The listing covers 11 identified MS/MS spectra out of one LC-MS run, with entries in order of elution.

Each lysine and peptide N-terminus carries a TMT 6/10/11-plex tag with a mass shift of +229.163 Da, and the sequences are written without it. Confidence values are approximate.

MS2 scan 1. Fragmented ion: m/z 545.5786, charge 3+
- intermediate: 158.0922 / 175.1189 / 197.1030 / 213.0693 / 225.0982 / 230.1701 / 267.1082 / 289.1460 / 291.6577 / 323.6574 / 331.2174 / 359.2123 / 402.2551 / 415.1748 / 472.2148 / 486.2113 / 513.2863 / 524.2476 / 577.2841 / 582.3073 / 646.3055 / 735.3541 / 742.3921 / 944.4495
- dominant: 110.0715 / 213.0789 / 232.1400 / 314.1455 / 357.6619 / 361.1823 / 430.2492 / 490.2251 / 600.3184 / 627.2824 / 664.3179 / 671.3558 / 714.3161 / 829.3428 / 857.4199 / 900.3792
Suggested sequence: EAM[Oxidation]SAADSHEEGR, probability 0.99
Explained intensity: 90% | Source protein: Glycogen debranching enzyme (AGL, A8BQB4)
Peak annotations: imm(H) at 110.07, y4 at 490.23, y6 at 714.32, b2 at 430.25, y5 2+ at 314.15, y2 at 232.14, y7 at 829.34, y3 at 361.18, b4-CH4SO at 600.32, b7-CH4SO at 857.42, y8 at 900.38, b5-CH4SO at 671.36, y6 2+ at 357.66, y5 at 627.28, b4 at 664.32, b3-CH4SO at 513.29, int(SH) at 225.10, b3 at 577.28, b1 at 359.21, y4-H2O at 472.21, whole tag at 230.17, prec-CH4SO 3+ at 524.25, y1 at 175.12, int(SH-CO) at 197.10, b8-CH4SO at 944.45, b4-H2O at 646.31, a1 at 331.22, a2 at 402.26, y9 2+ at 486.21, y1-NH3 at 158.09, y7 2+ at 415.17, int(HE) at 267.11, b6-CH4SO at 742.39, b5 at 735.35

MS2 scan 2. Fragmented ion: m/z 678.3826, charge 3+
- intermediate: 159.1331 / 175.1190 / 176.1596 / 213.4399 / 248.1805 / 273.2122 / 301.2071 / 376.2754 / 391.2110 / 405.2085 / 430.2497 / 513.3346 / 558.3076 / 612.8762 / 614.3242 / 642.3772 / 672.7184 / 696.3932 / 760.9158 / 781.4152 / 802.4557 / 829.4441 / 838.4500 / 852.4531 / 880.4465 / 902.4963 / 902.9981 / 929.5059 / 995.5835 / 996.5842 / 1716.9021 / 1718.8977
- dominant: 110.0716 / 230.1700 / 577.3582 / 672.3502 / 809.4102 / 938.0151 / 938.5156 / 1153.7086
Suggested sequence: AEGAGGHAPGKEHK, probability 0.99
Explained intensity: 61%
Peak annotations: y6 2+ at 577.36, whole tag at 230.17, b7 at 809.41, imm(H) at 110.07, b6 at 672.35, y6 at 1153.71, y7 2+ at 612.88, b8 at 880.45, y1 at 376.28, y2 at 513.33, b7 2+ at 405.21, a7 at 781.42, b2 at 430.25, b1 at 301.21, b12 2+ at 760.92, y3 at 642.38, b4 at 558.31, prec-NH3 3+ at 672.72, y12 2+ at 802.46, b13 2+ at 829.44, a8 at 852.45, a1 at 273.21, b11 2+ at 696.39

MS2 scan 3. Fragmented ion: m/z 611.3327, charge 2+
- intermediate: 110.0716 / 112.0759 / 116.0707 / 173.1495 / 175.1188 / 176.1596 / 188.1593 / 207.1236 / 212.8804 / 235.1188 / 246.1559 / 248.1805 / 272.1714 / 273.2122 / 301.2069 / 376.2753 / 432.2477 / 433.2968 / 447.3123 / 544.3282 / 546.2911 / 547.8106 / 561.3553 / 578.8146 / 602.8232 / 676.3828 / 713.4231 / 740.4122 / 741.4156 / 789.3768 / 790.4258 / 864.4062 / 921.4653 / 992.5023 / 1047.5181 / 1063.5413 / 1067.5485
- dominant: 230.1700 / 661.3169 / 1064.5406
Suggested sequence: AMNDQGK, probability 0.99
Explained intensity: 48%
Peak annotations: whole tag at 230.17, b4 at 661.32, b1 at 301.21, y3 at 561.36, y1 at 376.28, y2 at 433.30, a1 at 273.21, y6 at 921.47, prec-NH3 2+ at 602.82, b2 at 432.25, y5 at 790.43, y4 at 676.38, b3 at 546.29, y3-NH3 at 544.33, b5 at 789.38

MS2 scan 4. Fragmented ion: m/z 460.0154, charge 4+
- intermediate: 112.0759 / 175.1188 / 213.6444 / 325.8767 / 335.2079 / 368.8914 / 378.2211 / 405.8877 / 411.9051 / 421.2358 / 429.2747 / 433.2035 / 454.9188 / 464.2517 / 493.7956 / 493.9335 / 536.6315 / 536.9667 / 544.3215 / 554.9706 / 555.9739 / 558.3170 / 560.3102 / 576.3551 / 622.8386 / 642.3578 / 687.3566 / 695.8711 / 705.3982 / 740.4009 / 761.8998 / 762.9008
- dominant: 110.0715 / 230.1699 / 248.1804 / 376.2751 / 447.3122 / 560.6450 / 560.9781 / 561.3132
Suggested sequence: MRKEEEEAK, probability 0.99
Explained intensity: 39% | Source protein: Troponin T, slow skeletal muscle (TNNT1, A0A5F5PEL3)
Peak annotations: y1 at 376.28, whole tag at 230.17, y2 at 447.31, y3 at 576.36, b5-NH3 2+ at 558.32, b3-NH3 2+ at 429.27, b4-NH3 2+ at 493.80, b6-NH3 2+ at 622.84, b4 3+ at 335.21, b7 3+ at 464.25, b7 2+ at 695.87, y4 at 705.40, b7-NH3 2+ at 687.36, b6 3+ at 421.24, b5 3+ at 378.22

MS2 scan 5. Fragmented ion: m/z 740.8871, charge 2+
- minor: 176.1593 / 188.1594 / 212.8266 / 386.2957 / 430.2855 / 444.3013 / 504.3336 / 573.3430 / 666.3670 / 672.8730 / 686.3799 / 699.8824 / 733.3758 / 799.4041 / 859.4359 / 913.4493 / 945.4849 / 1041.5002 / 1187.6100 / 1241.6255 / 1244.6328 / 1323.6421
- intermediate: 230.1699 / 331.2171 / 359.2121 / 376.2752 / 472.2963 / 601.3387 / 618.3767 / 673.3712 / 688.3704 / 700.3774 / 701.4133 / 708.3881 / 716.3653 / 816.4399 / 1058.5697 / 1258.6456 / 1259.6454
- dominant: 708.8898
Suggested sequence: ELEDM[Oxidation]NQK, probability 0.99
Explained intensity: 71%
Peak annotations: prec-CH4SO 2+ at 708.89, whole tag at 230.17, b4 at 716.37, b1 at 359.21, y4-CH4SO at 701.41, y1 at 376.28, b3 at 601.34, b2 at 472.30, y5-CH4SO at 816.44, a4 at 688.37, a1 at 331.22, y3 at 618.38, y7-CH4SO at 1058.57, y2 at 504.33, y6-CH4SO at 945.48, a2 at 444.30, b5-CH4SO at 799.40, a3 at 573.34, b7-CH4SO at 1041.50, b6-CH4SO at 913.45

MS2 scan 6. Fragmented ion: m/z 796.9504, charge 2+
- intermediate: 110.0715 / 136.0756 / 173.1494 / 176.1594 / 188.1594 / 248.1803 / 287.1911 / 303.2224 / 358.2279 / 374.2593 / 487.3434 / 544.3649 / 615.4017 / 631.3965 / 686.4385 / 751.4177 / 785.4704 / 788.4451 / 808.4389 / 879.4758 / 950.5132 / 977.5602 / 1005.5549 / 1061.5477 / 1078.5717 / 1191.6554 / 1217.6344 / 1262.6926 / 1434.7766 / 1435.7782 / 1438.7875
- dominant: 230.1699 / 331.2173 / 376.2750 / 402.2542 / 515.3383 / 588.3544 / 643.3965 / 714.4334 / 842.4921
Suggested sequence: TAIQAAGYPDK, probability 0.99
Explained intensity: 88% | Source protein: Beta-enolase (ENO3, F7C959)
Peak annotations: y1 at 376.28, whole tag at 230.17, y3 at 588.35, b2 at 402.25, b3 at 515.34, b4 at 643.40, b1 at 331.22, b7 at 842.49, b5 at 714.43, y5 at 808.44, b8 at 1005.55, b6 at 785.47, y6 at 879.48, y7 at 950.51, a8 at 977.56, a3 at 487.34, a1 at 303.22, y4 at 751.42, a2 at 374.26, y8 at 1078.57, b10 at 1217.63, y9 at 1191.66, a4 at 615.40, y8-NH3 at 1061.55, prec-NH3 2+ at 788.45, a5 at 686.44, imm(Y) at 136.08, y10 at 1262.69

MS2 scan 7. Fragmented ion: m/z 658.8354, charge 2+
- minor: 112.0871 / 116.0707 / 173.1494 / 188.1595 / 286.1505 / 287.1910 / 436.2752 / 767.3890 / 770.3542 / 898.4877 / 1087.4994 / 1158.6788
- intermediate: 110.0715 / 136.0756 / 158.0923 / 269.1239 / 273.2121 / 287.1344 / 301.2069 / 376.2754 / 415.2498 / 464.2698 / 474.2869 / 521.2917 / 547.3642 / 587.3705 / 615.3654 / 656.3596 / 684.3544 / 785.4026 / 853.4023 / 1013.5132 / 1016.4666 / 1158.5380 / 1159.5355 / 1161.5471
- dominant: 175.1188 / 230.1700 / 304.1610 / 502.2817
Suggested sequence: AYGYTLDER, probability 0.99
Explained intensity: 66% | Source protein: Nebulin (NEB, F6U1P4)
Peak annotations: y2 at 304.16, whole tag at 230.17, y1 at 175.12, b7 at 1013.51, b1 at 301.21, a1 at 273.21, b5 at 785.40, b4 at 684.35, b3 at 521.29, imm(Y) at 136.08, a4 at 656.36, b2 at 464.27, y1-NH3 at 158.09, y2-NH3 at 287.13, y7 at 853.40, y8 at 1016.47, y2-H2O at 286.15, b6 at 898.49, b5-H2O at 767.39, a2 at 436.28, imm(R-NH3) at 112.09

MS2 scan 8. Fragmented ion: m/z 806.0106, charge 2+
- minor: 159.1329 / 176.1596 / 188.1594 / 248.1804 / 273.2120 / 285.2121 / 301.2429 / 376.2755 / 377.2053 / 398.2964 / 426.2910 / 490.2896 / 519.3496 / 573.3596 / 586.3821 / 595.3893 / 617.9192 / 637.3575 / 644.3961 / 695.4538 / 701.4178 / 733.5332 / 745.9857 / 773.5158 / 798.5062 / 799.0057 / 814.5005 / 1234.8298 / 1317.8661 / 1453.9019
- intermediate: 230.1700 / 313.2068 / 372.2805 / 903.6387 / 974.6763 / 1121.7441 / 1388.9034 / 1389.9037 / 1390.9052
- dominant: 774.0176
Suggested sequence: M[Oxidation]IFAGIKK, probability 0.85; alternatively M[Oxidation]IFAGLKK, probability 0.10
The I/L forms fit the peaks equally well.
Explained intensity: 67%
Peak annotations for the leading candidate: prec-CH4SO 2+ at 774.02, whole tag at 230.17, y6 at 1121.74, y4 at 903.64, y5 at 974.68, b2-CH4SO at 426.29, y1 at 376.28, y2 at 733.53, b1 at 377.21, y7 at 1234.83, b3-CH4SO at 573.36, b4-CH4SO at 644.40, b5-CH4SO at 701.42, b2 at 490.29, b3 at 637.36, b6-CH4SO at 814.50, y7 2+ at 617.92

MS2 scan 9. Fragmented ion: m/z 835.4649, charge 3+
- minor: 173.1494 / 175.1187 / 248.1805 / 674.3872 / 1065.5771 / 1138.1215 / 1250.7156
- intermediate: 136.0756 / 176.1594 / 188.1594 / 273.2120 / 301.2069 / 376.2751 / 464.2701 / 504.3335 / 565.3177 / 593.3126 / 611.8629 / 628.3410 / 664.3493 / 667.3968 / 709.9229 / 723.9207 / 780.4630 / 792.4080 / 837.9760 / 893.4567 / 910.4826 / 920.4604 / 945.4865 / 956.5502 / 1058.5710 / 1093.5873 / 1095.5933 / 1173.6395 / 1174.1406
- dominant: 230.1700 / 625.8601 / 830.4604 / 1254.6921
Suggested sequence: AYEAQTKPVLDYYQK, probability 0.99
Explained intensity: 80% | Source protein: Adenylate kinase 3 (K9K2E4)
Peak annotations: whole tag at 230.17, y8 at 1254.69, b7 2+ at 625.86, y4 at 830.46, b11 2+ at 837.98, y1 at 376.28, b1 at 301.21, b3 at 593.31, y2 at 504.33, y5 at 945.49, y3 at 667.40, b5 at 792.41, b9 2+ at 723.92, y6 at 1058.57, a1 at 273.21, b4 at 664.35, b2 at 464.27, b6 at 893.46, imm(Y) at 136.08, y14-H2O 2+ at 1093.59, b10 2+ at 780.46, y12 2+ at 956.55, a3 at 565.32, b7 at 1250.72, b8 2+ at 674.39

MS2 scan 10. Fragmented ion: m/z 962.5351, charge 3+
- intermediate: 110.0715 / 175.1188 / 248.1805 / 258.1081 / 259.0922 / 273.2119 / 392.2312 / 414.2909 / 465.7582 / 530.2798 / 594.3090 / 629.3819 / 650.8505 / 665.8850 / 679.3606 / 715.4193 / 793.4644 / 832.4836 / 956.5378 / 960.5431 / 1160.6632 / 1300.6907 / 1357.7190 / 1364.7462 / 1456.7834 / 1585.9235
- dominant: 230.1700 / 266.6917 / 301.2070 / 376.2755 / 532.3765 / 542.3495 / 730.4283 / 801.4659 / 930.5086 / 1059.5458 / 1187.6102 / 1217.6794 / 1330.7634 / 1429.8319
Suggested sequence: ALQSTAEEQLGVVLGTVQGQDKR, probability 0.99
Explained intensity: 83% | Source protein: Atypical kinase COQ8A, mitochondrial (COQ8A, A0A9L0SB36)
Peak annotations: whole tag at 230.17, y2 2+ at 266.69, y2 at 532.38, b7 at 930.51, y9 at 1217.68, y10 at 1330.76, b6 at 801.47, b8 at 1059.55, b9 at 1187.61, y11 at 1429.83, b5 at 730.43, b1 at 301.21, b3 at 542.35, y13 at 1585.92, y1 at 175.12, b2 at 414.29, b11 at 1357.72, b4 at 629.38, y5 at 832.48, b12 at 1456.78, y10 2+ at 665.89, int(EQ) at 258.11, y13 2+ at 793.46, b10 at 1300.69, y11 2+ at 715.42, prec-H2O 3+ at 956.54, y8 at 1160.66, a1 at 273.21, int(EE) at 259.09, y6 at 960.54

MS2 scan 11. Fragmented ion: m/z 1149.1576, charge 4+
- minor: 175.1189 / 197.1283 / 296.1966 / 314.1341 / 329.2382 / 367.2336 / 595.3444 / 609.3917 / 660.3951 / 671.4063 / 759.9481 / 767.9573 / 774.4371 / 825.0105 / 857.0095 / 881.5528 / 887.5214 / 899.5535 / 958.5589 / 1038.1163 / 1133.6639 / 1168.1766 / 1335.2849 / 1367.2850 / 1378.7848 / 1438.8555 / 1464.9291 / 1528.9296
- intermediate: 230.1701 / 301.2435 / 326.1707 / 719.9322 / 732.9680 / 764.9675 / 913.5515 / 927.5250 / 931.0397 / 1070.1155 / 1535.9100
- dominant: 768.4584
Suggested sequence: VM[Oxidation]AINLAGVGKPSLPSEPVVALDPIDPPGKPEVINVTR, probability 0.90
Explained intensity: 89% | Source protein: Titin (TTN, A0A5F5PKC5)
Peak annotations: y12 2+ at 768.46, y12 at 1535.91, whole tag at 230.17, b11 2+ at 764.97, y11 2+ at 719.93, y15 2+ at 931.04, b14 2+ at 913.55, y8 at 927.53, a1 at 301.24, b17 2+ at 1070.12, int(EPV) at 326.17, b1 at 329.24, int(PPGK) at 609.39, int(PVVALD) at 595.34, y10 2+ at 671.41, y1 at 175.12, y12-NH3 2+ at 759.95, b23 2+ at 1367.29, y11 at 1438.86, int(PV) at 197.13, b19 2+ at 1168.18, b5 at 774.44, b11-CH4SO at 1464.93, b4 at 660.40, int(PVV) at 296.20, b13 2+ at 857.01, b7 at 958.56, b6 at 887.52, b11 at 1528.93, int(PVVA) at 367.23, int(PSE) at 314.13

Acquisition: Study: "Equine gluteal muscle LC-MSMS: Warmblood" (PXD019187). The sample derives from Equus caballus. Snap-frozen gluteal muscle in RIPA buffer; FASP trypsin digest; C18 desalting; TMT10 labelling, pooled; OFFGEL fractionation into 12 fractions; EASY-nLC 1200 C18 nano-LC; Q Exactive HF-X, top 20 HCD. Conditions of this sample: strain: Warmblood; material: gluteus medius muscle; mixed groups: myofibrillar myopathy and control horses in one TMT10 set; extract: RIPA buffer protein extract, tryptic peptides. Digestion was done with trypsin.